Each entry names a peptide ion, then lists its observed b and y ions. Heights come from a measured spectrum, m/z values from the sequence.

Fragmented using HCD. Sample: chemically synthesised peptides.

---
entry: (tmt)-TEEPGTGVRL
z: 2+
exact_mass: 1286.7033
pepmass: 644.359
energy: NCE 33
mz_values: [132.10,288.20,331.22,387.27,444.29,460.26,545.34,578.81,589.30,602.36,686.36,699.41,743.38,828.46,844.42,901.45,957.50,1000.51]
intensity_values: [1,4,21,2,3,31,2,58,100,2,2,80,8,13,8,16,9,9]
label: ["y1","y2","b1","y3","y4","b2","y5","b9++","b3","y6","b4","y7","b5","y8","b6","b7","y9","b8"]

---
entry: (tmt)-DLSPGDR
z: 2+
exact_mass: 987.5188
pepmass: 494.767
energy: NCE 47
mz_values: [175.12,345.20,347.17,444.22,458.28,531.25,545.31,644.34,699.39]
intensity_values: [100,91,3,22,32,9,43,41,4]
label: ["y1","b1","y3","y4","b2","y5","b3","y6","b5"]

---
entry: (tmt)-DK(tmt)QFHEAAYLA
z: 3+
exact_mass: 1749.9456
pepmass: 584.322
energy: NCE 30
mz_values: [203.14,345.20,415.76,489.29,508.28,557.82,622.35,657.86,693.38,774.91]
intensity_values: [21,4,4,13,25,25,25,42,100,31]
label: ["y2","b1","b3++","b4++","y5","b5++","b6++","b7++","b8++","b9++"]

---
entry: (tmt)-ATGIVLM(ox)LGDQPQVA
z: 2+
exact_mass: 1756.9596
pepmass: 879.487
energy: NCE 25
mz_values: [301.21,414.23,542.29,572.36,671.43,784.51,931.55,1044.63,1101.65,1216.68,1344.74]
intensity_values: [4,83,3,14,33,30,37,23,9,19,100]
label: ["b1","y4","y5","b4","b5","b6","b7","b8","b9","b10","b11"]

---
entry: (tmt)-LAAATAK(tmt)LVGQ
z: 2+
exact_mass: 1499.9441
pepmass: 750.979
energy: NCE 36
mz_values: [147.08,204.10,303.17,343.25,414.29,485.33,543.36,556.37,599.90,649.43,657.41,677.94,728.45,773.51,844.55,945.59,1016.63,1085.71,1087.67,1158.70,1198.79]
intensity_values: [3,5,2,68,50,39,78,26,100,94,18,38,18,12,11,12,15,2,14,22,3]
label: ["y1","y2","y3","b1","b2","b3","b7++","b4","b8++","b9++","b5","b10++","b6","y5","y6","y7","y8","b7","y9","y10","b8"]